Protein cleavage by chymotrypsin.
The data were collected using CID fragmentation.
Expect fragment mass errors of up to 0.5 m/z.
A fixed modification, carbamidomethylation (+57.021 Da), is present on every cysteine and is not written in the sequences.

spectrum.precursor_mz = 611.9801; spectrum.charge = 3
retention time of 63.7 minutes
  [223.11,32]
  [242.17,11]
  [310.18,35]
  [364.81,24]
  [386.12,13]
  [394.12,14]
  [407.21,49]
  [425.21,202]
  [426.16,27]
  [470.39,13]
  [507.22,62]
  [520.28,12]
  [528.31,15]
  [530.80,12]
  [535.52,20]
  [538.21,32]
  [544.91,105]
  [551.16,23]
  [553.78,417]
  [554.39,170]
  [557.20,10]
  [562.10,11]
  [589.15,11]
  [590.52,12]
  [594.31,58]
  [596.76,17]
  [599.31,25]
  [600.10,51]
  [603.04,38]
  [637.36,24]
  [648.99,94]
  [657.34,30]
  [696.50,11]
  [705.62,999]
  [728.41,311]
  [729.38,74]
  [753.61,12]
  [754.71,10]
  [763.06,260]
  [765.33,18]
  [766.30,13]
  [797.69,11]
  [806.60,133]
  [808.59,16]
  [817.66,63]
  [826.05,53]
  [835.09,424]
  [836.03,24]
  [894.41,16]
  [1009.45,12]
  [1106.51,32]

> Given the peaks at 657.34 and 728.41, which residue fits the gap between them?
Peak-to-peak difference 71.07; matches alanine (A), residue mass 71.04.

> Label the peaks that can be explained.
223.11 -> y2, 310.18 -> y3, 364.81 -> b8++, 407.21 -> y4-H2O, 425.21 -> y4, 426.16 -> y4 M+1, 535.52 -> b11++, 538.21 -> y5, 544.91 -> y10-H2O++, 553.78 -> y10++, 599.31 -> b12++, 637.36 -> y6, 648.99 -> b13++, 657.34 -> b7, 705.62 -> b14++, 728.41 -> b8, 729.38 -> b8 M+1, 763.06 -> b15++, 806.60 -> b16++, 817.66 -> y16++, 826.05 -> b17-H2O++, 835.09 -> b17++, 1009.45 -> y9, 1106.51 -> y10

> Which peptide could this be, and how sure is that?
SLAKADAAPDEKVLDSGF
Posterior probability: 99%